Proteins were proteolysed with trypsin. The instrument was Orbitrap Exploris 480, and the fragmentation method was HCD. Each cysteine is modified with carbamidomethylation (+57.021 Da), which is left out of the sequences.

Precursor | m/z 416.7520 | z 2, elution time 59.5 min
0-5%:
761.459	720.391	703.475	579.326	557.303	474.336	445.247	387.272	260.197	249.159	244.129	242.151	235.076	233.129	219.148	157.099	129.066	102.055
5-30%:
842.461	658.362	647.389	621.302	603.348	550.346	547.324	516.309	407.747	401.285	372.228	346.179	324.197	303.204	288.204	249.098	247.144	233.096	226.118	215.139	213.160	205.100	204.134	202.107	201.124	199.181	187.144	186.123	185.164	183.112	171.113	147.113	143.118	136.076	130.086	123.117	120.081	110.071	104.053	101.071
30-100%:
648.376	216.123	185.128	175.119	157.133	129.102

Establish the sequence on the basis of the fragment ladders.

The precursor m/z of 416.7520 at charge 2+ translates to a neutral mass of 831.489 Da.

y ions, from the C-terminus, starting at water plus a proton (19.018):
y1 147.113: +128.095 = K
y2 204.134: +57.021 = G
y3 303.204: +99.070 = V
y5 547.324: +244.120 = a gap that fits F + P, or L/I + M (order open)
y6 648.376: +101.052 = T
y7 761.459: +113.083 = L/I
Step from the last y ion to MH+: 71.04 = A

Result: ALT[244.120]VGK, incomplete where a mass is shown. L is written for L/I.

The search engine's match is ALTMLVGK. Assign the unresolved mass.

ML weighs 244.125, for the gap of 244.120.
Its calculated mass is 831.489 Da, and the precursor gives 831.489.

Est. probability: 99%
Fragment annotation:
157.133 → a2
648.376 → y6
129.102 → y1-H2O
185.128 → b2
204.134 → y2
303.204 → y3
346.179 → internal LTM
547.324 → y5
147.113 → y1
407.747 → p-H2O^2
130.086 → y1-NH3
104.053 → immonium M
372.228 → y7-H2O^2
186.123 → y2-H2O
445.247 → internal TMLV
761.459 → y7